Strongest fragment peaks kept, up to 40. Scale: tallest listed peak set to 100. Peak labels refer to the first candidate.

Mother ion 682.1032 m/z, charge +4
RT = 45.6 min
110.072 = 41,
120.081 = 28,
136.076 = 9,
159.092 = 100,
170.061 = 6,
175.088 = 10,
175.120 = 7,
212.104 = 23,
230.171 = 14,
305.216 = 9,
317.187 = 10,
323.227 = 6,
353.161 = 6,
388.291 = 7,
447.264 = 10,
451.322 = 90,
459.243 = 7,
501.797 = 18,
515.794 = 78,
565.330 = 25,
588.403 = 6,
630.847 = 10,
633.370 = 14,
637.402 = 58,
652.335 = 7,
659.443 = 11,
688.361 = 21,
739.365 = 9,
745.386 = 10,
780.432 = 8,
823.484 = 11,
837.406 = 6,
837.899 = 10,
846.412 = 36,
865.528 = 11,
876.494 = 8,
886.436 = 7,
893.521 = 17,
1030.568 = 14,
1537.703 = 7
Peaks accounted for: 451.322 [y1 +K(+304.21)], 637.402 [y2 +W], 823.484 [y3 +W], 633.370 [b3 +(+304.21)-RGD], 317.187 [b3(2+)], 780.432 [b4 +F], 893.521 [b5 +I], 447.264 [b5(2+)], 515.794 [b6(2+) +H], 565.330 [b7(2+) +V], 630.847 [b8(2+) +M], 688.361 [b9(2+) +D], 459.243 [b9(3+)], 745.386 [b10(2+) +N], 846.412 [b12(2+) +SD], 876.494 [b5-17], 837.406 [b12-18(2+)], 837.899 [b12-17(2+)], 886.436 [b13-17(2+)], 865.528 [a5], 212.104 [internal PN], 110.072 [immonium H], 120.081 [immonium F], 159.092 [immonium W], 305.216 [whole tag]
Likeliest peptide: (+304.21)-RGDFIHVMDNSDPNWWK(+304.21)
Certainty: 99%
Runners-up: none
Chemical formula: C111[13C]14H183N29[15N]4O33S
Calculated mass: 2724.3728 Da
Error: +4.0 ppm
Intensity explained: 83%
Backbone bonds with an ion: 12 of 16
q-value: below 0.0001
From protein: Growth factor receptor-bound protein 2 (Grb2, Q60631)
Stretches of unproven order: R1-D3, S11-D12, P13-N14

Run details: The sample was sourced from Mus musculus. Experimental condition: material: medial prefrontal cortex. Proteolytic enzyme: trypsin. Instrument used: Orbitrap Fusion Lumos.